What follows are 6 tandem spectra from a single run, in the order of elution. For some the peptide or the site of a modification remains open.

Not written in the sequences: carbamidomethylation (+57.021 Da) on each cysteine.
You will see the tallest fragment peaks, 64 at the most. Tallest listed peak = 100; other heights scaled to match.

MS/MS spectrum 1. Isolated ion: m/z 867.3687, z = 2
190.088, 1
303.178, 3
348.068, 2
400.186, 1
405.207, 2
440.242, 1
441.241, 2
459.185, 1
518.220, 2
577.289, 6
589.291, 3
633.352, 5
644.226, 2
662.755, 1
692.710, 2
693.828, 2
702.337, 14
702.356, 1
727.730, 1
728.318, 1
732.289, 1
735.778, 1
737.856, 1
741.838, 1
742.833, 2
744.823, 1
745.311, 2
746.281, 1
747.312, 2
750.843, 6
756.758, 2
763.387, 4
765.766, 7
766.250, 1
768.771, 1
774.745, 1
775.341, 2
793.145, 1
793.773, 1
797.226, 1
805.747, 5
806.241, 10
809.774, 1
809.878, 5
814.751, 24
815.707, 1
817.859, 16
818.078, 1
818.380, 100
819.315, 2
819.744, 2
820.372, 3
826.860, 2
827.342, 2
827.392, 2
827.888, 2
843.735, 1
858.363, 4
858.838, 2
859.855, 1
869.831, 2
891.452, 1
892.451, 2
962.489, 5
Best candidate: YS[+79.9663]PESQAQSVHHQR
Reliability: confident, 99%
Other contenders: n/a
Interpreted peaks:
  303.178 y2+
  440.242 y3+
  577.289 y4+
  763.387 y6+
  891.452 y7+
  962.489 y8+
  589.291 y10++
  702.337 y12++
  693.828 y12-NH3++
  459.185 b4-H3PO4+
  745.311 b7-H3PO4+
  818.380 precursor-H3PO4++
  858.363 precursor-H2O++

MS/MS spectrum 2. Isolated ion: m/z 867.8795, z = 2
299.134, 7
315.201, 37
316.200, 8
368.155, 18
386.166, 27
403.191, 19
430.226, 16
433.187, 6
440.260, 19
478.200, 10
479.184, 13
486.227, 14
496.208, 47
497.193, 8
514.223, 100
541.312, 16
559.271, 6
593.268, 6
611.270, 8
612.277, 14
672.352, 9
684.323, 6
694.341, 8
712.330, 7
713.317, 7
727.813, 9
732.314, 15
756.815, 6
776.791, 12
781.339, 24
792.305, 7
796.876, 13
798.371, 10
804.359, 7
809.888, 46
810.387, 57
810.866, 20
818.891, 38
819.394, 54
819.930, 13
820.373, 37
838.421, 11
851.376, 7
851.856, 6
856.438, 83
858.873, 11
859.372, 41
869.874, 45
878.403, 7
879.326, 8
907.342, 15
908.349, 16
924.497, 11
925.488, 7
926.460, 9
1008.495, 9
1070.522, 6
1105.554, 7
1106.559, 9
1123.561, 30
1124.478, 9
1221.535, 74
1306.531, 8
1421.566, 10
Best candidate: PSNSQPTS[+79.9663]PSLEDPAK
Reliability: fairly confident, 95%
Other contenders: n/a
Interpreted peaks:
  315.201 y3+
  430.226 y4+
  559.271 y5+
  672.352 y6+
  856.438 y8+
  1124.478 y10+
  1221.535 y11+
  299.134 b3+
  386.166 b4+
  514.223 b5+
  611.270 b6+
  712.330 b7+
  879.326 b8+
  838.421 y8-H2O+
  1123.561 y11-H3PO4+
  368.155 b4-H2O+
  496.208 b5-H2O+
  497.193 b5-NH3+
  593.268 b6-H2O+
  781.339 b8-H3PO4+
  878.403 b9-H3PO4+
  486.227 a5+
  818.891 precursor-H3PO4++
  858.873 precursor-H2O++
  859.372 precursor-NH3++
  819.394 precursor-H3PO4++ M+1

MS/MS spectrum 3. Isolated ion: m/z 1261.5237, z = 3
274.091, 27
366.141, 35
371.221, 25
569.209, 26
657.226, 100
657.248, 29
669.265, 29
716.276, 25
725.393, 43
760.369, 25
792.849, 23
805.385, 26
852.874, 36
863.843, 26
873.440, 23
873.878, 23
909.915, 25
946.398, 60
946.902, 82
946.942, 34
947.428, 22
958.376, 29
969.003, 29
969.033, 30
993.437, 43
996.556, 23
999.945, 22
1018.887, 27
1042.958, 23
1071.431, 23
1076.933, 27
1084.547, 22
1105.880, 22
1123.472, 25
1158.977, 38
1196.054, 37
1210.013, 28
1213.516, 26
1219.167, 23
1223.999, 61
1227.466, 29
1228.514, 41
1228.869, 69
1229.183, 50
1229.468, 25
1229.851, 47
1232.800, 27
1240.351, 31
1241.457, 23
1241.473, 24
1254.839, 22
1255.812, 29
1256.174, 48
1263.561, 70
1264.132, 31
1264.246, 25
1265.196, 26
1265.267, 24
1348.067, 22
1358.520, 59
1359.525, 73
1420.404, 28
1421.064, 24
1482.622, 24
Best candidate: IKEEPVSEEGEEDEEQEAEEEPMDTS[+79.9663]PSGLHSK selected as M+2
Reliability: tentative, 50%
Other contenders: n/a
Interpreted peaks:
  725.393 y7+
  993.437 y9+
  1228.514 y22-H3PO4++
  1254.839 precursor-H2O+++

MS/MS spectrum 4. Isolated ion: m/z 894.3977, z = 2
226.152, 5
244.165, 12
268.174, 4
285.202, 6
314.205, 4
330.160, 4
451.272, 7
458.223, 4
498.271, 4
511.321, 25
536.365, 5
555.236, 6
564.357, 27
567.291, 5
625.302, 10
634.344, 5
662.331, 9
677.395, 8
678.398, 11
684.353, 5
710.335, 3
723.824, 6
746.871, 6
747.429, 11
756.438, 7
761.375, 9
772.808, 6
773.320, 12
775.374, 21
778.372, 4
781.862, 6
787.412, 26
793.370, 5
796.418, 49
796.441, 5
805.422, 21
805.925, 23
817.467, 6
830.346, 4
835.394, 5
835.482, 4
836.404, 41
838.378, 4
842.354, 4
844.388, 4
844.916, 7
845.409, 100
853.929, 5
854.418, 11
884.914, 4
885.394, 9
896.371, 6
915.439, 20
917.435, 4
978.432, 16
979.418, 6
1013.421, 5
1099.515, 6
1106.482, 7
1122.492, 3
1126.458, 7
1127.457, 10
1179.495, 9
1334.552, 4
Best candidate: KRPS[+79.9663]LPSS[+79.9663]PS[+79.9663]PGLPK
Reliability: fairly confident, 95%
Other contenders: n/a
Interpreted peaks:
  244.165 y2+
  511.321 y5+
  775.374 y7+
  1126.458 y10+
  830.346 y14++
  285.202 b2+
  662.331 b5+
  1013.421 b8+
  772.808 b13++
  226.152 y2-H2O+
  677.395 y7-H3PO4+
  844.388 y8-H3PO4+
  268.174 b2-NH3+
  451.272 b4-H3PO4+
  564.357 b5-H3PO4+
  915.439 b8-H3PO4+
  458.223 b8-H3PO4++
  1179.495 b10-H3PO4+
  723.824 b13-H3PO4++
  634.344 a5+
  845.409 precursor-H3PO4++
  885.394 precursor-H2O++
  1127.457 y10+ M+1

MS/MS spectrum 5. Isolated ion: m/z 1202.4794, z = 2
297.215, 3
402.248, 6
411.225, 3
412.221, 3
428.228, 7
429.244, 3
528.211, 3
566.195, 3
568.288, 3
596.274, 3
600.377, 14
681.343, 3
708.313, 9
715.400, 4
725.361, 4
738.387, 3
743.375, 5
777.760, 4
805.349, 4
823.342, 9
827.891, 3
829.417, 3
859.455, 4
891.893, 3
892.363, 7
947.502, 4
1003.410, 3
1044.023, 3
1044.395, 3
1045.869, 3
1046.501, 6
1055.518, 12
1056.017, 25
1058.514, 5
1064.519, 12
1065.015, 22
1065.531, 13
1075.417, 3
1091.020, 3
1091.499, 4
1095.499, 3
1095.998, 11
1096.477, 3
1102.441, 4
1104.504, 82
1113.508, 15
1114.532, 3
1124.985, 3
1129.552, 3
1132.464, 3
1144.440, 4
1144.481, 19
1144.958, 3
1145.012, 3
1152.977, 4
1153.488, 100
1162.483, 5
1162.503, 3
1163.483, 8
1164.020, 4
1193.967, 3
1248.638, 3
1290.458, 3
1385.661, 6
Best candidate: RRDS[+79.9663]LDS[+79.9663]STEAS[+79.9663]GSDVVLGGR
Reliability: tentative, 45%
Other contenders: RRDS[+79.9663]LDS[+79.9663]S[+79.9663]TEASGSDVVLGGR [doubtful, 15%]; RRDS[+79.9663]LDSS[+79.9663]TEAS[+79.9663]GSDVVLGGR [doubtful, 10%]; RRDS[+79.9663]LDS[+79.9663]ST[+79.9663]EASGSDVVLGGR [doubtful, 5%]
The doubt is over which residue is modified.
Interpreted peaks for the leading candidate:
  402.248 y4+
  600.377 y6+
  715.400 y7+
  859.455 y9+
  428.228 b3+
  708.313 b5+
  823.342 b6+
  1075.417 y20-H3PO4++
  725.361 b6-H3PO4+
  892.363 b7-H3PO4+
  1290.458 b10-NH3+
  1153.488 precursor-H3PO4++
  1193.967 precursor-NH3++

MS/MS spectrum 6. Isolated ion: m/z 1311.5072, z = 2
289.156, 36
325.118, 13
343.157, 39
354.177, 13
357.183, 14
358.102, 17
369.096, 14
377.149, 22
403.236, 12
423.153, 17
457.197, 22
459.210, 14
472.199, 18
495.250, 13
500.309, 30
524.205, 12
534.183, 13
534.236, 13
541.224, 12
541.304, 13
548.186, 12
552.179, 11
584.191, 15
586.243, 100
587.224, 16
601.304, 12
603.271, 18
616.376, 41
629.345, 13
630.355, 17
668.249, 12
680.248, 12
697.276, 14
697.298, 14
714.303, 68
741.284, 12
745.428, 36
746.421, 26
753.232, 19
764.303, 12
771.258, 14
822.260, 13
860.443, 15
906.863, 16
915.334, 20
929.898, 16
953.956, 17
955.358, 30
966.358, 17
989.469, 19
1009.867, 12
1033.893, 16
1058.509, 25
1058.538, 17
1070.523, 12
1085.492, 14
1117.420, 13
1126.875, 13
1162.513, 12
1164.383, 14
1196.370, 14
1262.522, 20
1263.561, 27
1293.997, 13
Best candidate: NLDNEQPDYDM[+15.9949]DS[+79.9663]EDETLLNR
Reliability: fairly confident, 90%
Other contenders: n/a
Interpreted peaks:
  616.376 y5+
  860.443 y7+
  343.157 b3+
  457.197 b4+
  586.243 b5+
  714.303 b6+
  1058.509 y9-H3PO4+
  697.276 b6-NH3+
  1262.522 precursor-H3PO4++
  459.210 internal DETL
  472.199 internal LDNE
  753.232 internal PDYDM[+15.9949]D

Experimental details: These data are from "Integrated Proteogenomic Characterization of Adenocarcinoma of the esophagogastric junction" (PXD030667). This sample is of Homo sapiens origin. Proteogenomic study of adenocarcinoma of the esophagogastric junction (AEG), profiling the proteome and phosphoproteome of tumor tissues and paired normal adjacent tissues from 103 untreated patients. Tumor versus normal differences and proteomic subtypes of tumors were examined. Peptides were produced with trypsin as the protease. The measurements were made on autoflex.